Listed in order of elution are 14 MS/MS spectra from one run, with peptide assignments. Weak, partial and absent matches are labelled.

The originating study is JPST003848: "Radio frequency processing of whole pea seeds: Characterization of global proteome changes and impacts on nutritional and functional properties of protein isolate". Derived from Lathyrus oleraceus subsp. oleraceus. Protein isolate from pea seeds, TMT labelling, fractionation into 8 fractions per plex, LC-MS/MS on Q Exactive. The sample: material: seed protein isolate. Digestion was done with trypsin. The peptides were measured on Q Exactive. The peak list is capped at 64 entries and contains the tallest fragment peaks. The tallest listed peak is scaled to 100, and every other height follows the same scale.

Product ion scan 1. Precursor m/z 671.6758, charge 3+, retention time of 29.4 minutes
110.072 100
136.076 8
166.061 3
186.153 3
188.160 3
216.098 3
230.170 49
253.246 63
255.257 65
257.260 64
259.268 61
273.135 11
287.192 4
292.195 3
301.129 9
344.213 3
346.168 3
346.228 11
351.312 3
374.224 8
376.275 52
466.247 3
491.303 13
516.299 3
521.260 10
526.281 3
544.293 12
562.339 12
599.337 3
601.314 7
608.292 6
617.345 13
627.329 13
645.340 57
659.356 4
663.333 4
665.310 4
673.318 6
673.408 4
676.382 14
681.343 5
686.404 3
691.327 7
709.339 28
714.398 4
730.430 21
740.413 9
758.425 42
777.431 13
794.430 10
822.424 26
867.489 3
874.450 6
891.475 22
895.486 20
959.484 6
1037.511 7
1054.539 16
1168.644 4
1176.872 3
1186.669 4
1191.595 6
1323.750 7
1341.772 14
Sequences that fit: {"[TMT6plex]-GSM[Oxidation]STIHYNTNAN[Deamidated]K[TMT6plex]": "99%"}
Error: +0.8 ppm
Bonds covered: 13 of 13
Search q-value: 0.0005
From protein: p54 protein (p54, O49927)
Interpreted peaks: y1 376.28, y2 491.30, y3 562.34, y4 676.38, y5 777.43, y6 891.48, y7 1054.54, y8 1191.60, b1 287.19, b2 374.22, b3 521.26, b4 608.29, b5 709.34, b6 822.42, b7 959.48, y4-17 659.36, y6-17 874.45, y7-17 1037.51, b4-64 544.29, b5-64 645.34, b5-18 691.33, b6-64 758.43, b7-64 895.49, a2 346.23, a5 681.34, a6 794.43, H immonium 110.07, Y immonium 136.08, cleaved tag 230.17

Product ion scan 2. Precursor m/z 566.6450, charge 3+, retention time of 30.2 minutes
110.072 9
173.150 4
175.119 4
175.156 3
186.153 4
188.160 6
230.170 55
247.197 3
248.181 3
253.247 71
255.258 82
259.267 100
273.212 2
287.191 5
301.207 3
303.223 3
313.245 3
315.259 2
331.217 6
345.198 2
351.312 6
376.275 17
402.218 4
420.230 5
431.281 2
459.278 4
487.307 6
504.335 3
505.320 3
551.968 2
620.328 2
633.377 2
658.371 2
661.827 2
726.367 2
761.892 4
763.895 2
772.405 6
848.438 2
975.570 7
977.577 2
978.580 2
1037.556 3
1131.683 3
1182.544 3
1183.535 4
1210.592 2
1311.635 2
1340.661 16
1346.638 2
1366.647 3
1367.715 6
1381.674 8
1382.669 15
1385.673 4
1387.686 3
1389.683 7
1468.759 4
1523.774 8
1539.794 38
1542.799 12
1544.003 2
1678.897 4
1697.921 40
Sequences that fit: no reliable match

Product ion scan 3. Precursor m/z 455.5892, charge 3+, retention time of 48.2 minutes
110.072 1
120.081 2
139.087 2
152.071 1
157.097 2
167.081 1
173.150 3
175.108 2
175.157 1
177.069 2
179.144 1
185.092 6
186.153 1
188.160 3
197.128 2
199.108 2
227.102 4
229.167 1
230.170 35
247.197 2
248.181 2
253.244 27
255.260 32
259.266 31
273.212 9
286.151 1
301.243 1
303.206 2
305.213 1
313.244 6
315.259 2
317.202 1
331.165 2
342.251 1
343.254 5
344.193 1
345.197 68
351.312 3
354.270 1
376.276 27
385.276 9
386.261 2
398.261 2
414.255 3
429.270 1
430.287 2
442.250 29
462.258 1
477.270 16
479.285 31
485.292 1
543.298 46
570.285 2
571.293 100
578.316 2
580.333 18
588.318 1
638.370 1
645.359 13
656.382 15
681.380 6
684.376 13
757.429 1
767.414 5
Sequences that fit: {"[+229.1629]-DPELTTCK[+229.1629]": "90%"}
From protein: p54 protein (p54, O49927)
Interpreted peaks: y1 376.28, y2 479.29, y3 580.33, y4 681.38, y6^2 462.26, b1 345.20, b2 442.25, b3 571.29, b4 684.38, b5-18 767.41, a1 317.20, a2 414.26, a3 543.30, a4 656.38, internal PE-28 199.11, internal PE 227.10, cleaved tag 230.17

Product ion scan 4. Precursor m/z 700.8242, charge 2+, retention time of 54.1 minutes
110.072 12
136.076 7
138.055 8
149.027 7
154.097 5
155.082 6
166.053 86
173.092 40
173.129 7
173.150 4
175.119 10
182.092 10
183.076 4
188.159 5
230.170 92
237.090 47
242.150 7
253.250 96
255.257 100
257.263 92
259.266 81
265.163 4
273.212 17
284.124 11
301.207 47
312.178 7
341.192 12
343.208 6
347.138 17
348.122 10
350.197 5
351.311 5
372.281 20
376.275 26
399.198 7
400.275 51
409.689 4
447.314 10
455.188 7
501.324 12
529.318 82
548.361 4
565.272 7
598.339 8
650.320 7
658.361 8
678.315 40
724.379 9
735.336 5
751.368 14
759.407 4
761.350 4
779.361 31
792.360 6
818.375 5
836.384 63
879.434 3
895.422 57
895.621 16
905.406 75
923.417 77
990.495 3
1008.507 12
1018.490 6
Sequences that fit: {"[+229.1629]-AVEC[+45.9877]TGSIQAM[+15.9949]": "90%"}
Interpreted peaks: y1 166.05, y2 237.09, b1 301.21, b2 400.28, b3 529.32, b4 678.32, b5 779.36, b6 836.38, b7 923.42, y2-64 173.09, y3-18 347.14, y3-17 348.12, b5-18 761.35, b6-18 818.38, b7-18 905.41, b8-18 1018.49, a1 273.21, a2 372.28, a3 501.32, a4 650.32, a5 751.37, a7 895.42, internal IQ 242.15, cleaved tag 230.17

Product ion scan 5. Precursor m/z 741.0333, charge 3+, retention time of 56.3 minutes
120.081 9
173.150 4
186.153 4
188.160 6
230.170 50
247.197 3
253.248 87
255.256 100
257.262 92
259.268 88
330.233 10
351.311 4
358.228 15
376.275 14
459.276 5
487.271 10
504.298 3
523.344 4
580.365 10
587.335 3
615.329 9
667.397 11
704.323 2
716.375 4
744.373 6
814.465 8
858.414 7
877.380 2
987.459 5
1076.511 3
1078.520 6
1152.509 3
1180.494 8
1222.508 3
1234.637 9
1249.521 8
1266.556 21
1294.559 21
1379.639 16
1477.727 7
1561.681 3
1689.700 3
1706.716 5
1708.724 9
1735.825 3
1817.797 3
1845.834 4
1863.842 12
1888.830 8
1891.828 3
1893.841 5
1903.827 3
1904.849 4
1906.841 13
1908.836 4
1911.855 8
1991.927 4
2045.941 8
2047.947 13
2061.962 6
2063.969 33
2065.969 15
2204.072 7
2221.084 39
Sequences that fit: unidentified

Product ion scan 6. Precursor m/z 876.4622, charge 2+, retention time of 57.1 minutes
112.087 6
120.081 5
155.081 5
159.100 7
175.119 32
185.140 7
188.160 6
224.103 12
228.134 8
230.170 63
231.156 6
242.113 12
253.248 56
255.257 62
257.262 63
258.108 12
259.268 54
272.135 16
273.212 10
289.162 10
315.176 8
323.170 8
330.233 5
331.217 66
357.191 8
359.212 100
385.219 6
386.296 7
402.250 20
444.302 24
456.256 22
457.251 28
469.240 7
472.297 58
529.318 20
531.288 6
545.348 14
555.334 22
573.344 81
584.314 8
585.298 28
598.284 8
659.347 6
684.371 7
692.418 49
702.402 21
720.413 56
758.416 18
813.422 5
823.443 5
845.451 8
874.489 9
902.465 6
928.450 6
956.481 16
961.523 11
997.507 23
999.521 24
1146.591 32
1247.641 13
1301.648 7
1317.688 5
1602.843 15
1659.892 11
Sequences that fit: {"[+229.1629]-EIGGC[+45.9877]GSSVLELRR via the M+1 peak": "70%", "another sequence or form": "30%"}
Interpreted peaks: y1 175.12, y2 331.22, y3 444.30, y4 573.34, b1 359.21, b2 472.30, b3 529.32, y4-18 555.33, internal IGG 228.13, R-17 immonium 112.09, cleaved tag 230.17

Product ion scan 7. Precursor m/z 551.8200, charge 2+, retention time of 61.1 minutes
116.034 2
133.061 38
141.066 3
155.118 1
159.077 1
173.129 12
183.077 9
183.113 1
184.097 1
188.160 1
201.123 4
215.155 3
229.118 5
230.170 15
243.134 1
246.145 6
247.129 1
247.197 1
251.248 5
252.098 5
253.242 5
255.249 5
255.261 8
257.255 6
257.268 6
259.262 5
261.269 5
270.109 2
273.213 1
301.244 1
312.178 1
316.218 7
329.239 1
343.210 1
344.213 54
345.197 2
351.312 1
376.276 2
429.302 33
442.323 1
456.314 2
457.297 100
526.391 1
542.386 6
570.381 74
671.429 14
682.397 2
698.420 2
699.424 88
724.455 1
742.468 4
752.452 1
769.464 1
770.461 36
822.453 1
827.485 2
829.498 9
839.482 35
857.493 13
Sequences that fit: {"[TMT6plex]-NILEASLN": "99%"}
Error: +2.0 ppm
Bonds covered: 7 of 7
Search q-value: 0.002
Interpreted peaks: y1 133.06, y2 246.15, b1 344.21, b2 457.30, b3 570.38, b4 699.42, b5 770.46, b6 857.49, y1-17 116.03, y2-17 229.12, b4-17 682.40, b5-18 752.45, b6-18 839.48, a1 316.22, a2 429.30, a3 542.39, a4 671.43, a5 742.47, a6 829.50, internal AS-18 141.07, internal AS 159.08, internal SL-28 173.13, internal SL-18 183.11, internal SL 201.12, internal LE 243.13, cleaved tag 230.17

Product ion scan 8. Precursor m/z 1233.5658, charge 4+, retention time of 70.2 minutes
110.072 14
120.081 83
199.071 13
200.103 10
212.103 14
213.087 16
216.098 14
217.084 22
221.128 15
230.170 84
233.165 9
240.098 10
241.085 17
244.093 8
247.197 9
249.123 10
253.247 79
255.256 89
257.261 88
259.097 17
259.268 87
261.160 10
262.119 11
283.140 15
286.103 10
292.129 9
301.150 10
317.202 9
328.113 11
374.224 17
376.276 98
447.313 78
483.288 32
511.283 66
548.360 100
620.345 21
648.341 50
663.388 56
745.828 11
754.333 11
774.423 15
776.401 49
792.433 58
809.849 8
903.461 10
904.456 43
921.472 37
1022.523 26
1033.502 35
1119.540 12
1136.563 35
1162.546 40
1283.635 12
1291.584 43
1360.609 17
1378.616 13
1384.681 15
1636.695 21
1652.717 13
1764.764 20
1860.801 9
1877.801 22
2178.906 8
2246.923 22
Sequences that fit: unknown

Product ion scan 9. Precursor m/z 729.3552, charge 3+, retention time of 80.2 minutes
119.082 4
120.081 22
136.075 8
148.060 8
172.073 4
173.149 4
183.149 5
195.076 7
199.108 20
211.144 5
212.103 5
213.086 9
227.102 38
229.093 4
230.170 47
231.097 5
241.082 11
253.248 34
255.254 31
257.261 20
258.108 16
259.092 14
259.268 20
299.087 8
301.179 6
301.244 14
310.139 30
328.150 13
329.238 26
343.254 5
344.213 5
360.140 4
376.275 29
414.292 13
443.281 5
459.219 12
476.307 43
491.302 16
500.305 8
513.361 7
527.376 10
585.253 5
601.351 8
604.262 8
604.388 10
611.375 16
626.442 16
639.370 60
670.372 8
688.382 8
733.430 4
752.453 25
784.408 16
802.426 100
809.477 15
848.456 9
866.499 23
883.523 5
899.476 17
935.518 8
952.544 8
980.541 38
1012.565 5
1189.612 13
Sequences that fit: {"[TMT6plex]-VFYLGGNPETEFPETQE": "99%"}
Error: +0.9 ppm
Bonds covered: 8 of 16
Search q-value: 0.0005
Interpreted peaks: y1 148.06, b1 329.24, b2 476.31, b3 639.37, b4 752.45, b5 809.48, b6 866.50, b7 980.54, y2-18 258.11, y2-17 259.09, y3-17 360.14, y5-18 585.25, b9-17 1189.61, a1 301.24, a3 611.38, a7 952.54, internal GGN 229.09, internal PET-18 310.14, internal PET 328.15, internal PETEF 604.26, F immonium 120.08, Y immonium 136.08, cleaved tag 230.17

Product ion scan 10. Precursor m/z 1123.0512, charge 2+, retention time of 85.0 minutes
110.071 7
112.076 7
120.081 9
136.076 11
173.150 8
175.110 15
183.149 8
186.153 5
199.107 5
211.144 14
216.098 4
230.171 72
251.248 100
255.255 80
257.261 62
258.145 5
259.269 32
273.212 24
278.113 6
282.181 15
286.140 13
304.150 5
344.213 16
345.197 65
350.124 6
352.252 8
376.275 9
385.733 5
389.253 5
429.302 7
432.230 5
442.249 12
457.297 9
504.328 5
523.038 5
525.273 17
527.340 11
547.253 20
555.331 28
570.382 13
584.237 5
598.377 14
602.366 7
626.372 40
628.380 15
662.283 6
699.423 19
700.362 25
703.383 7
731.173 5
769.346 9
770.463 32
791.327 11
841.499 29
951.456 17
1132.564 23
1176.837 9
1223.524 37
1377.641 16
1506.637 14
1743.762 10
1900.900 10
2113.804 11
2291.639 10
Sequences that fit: {"[TMT6plex]-DPLAIPADLGFDEDC[Methylthio]K[TMT6plex] and a sodium ion in place of a proton (+21.982 Da), position not fixed by the fragments": "40%", "another sequence or form": "60%"}
Interpreted peaks: y1 376.28, y2 525.27, y3 662.28, y4 791.33, y8 1223.52, y11 1506.64, y15 1900.90, b1 345.20, b2 442.25, b3 555.33, b4 626.37, a3 527.34, a4 598.38, internal PLA 282.18, internal DLG 286.14, F immonium 120.08, cleaved tag 230.17

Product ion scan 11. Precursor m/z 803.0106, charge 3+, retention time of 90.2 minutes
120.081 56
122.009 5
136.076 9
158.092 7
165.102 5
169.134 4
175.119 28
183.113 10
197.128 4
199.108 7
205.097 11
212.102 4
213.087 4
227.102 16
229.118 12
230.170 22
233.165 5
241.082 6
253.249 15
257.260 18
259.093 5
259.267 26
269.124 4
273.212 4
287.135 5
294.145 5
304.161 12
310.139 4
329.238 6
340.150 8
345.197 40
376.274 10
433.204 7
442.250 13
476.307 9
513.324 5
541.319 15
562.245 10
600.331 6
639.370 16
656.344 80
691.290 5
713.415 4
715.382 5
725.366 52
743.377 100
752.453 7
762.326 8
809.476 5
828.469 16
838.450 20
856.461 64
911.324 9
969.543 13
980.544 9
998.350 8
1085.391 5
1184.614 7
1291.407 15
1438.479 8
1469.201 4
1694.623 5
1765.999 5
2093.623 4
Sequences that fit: {"[+229.1629]-DPVDSIIFGC[+45.9877]SSC[+45.9877]AEEEER": "90%"}
From protein: Cupin type-1 domain-containing protein (KIW84_024656, A0A9D5BCZ9)
Interpreted peaks: y1 175.12, y2 304.16, y3 433.20, y4 562.25, y5 691.29, y6 762.33, y7 911.32, y8 998.35, y9 1085.39, y11 1291.41, y12 1438.48, b1 345.20, b2 442.25, b3 541.32, b4 656.34, b5 743.38, b6 856.46, b7 969.54, y1-17 158.09, y2-17 287.14, b5-18 725.37, b6-18 838.45, a3 513.32, a5 715.38, a6 828.47, internal PV-28 169.13, internal PV 197.13, internal FG 205.10, internal EE-18 241.08, internal EE 259.09, F immonium 120.08, cleaved tag 230.17

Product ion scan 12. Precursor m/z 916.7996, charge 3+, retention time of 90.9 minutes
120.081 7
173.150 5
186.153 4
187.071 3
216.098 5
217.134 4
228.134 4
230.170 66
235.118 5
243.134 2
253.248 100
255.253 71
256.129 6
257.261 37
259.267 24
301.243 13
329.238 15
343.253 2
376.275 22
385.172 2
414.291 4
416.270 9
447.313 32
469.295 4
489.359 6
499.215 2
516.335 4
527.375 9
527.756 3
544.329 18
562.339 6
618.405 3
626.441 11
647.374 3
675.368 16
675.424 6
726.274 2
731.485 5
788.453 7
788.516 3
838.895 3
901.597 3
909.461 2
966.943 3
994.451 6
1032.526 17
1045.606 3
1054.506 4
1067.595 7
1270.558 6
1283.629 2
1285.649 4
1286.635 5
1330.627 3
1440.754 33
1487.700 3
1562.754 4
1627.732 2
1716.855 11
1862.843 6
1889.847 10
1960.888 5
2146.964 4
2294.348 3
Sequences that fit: {"[TMT6plex]-VSQMIEDFEPFEGEALLDAK[TMT6plex] and a sodium ion in place of a proton (+21.982 Da), position not fixed by the fragments": "90%"}
Interpreted peaks: y1 376.28, y2 447.31, y3 562.34, y4 675.42, y5 788.52, y8 1045.61, y13 1716.86, b1 329.24, b2 416.27, b3 544.33, b4 675.37, b5 788.45, b7 1032.53, b9 1330.63, b14 1889.85, b15 1960.89, a1 301.24, a3 516.34, a4 647.37, F immonium 120.08, cleaved tag 230.17

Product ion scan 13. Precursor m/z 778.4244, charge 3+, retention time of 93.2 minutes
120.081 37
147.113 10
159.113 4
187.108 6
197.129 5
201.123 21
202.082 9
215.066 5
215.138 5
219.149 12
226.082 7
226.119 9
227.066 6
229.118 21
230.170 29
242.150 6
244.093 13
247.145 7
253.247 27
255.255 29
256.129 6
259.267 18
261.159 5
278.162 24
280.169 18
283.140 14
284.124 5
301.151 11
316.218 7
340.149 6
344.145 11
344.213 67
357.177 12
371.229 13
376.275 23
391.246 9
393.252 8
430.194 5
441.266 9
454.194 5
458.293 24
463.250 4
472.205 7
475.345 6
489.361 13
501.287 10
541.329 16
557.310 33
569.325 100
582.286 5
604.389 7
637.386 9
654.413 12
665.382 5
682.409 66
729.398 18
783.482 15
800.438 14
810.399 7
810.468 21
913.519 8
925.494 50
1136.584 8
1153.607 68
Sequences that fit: {"[+229.1629]-NPK[+229.1629]MYSFRC[+45.9877]PDLK[+229.1629] via the M+1 peak": "55%", "another sequence or form": "45%"}
Interpreted peaks: y1 376.28, y2 489.36, y3 604.39, y7 1153.61, b1 344.21, b2 441.27, y7-17 1136.58, a1 316.22, F immonium 120.08, cleaved tag 230.17

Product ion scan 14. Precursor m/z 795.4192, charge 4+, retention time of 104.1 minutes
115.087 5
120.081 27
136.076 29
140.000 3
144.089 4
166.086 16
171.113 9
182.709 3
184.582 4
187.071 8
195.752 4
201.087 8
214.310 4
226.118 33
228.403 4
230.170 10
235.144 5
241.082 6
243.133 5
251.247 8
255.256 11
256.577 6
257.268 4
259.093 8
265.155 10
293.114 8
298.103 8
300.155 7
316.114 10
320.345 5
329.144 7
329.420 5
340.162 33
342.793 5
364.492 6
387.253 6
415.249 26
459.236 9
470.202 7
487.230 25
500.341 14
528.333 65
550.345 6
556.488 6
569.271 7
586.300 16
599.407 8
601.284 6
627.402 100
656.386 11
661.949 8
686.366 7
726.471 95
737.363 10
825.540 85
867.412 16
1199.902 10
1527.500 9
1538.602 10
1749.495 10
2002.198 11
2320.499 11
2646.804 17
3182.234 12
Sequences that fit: {"[TMT6plex]-GQLVVVPQNFVVAEQAGEEEGLEYVVF": "90%"}
Error: +1.3 ppm
Bonds covered: 7 of 26
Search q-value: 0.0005
Interpreted peaks: y1 166.09, y2 265.16, b2 415.25, b3 528.33, b4 627.40, b5 726.47, b6 825.54, a2 387.25, a3 500.34, a4 599.41, internal VA 171.11, internal GE 187.07, internal AE 201.09, internal PQ 226.12, internal EE-18 241.08, internal LE 243.13, internal EE 259.09, internal EY 293.11, internal GEE-18 298.10, internal VAE 300.16, internal GEE 316.11, internal AEQ 329.14, internal PQN 340.16, internal PQNF 487.23, internal PQNFV 586.30, F immonium 120.08, Y immonium 136.08, cleaved tag 230.17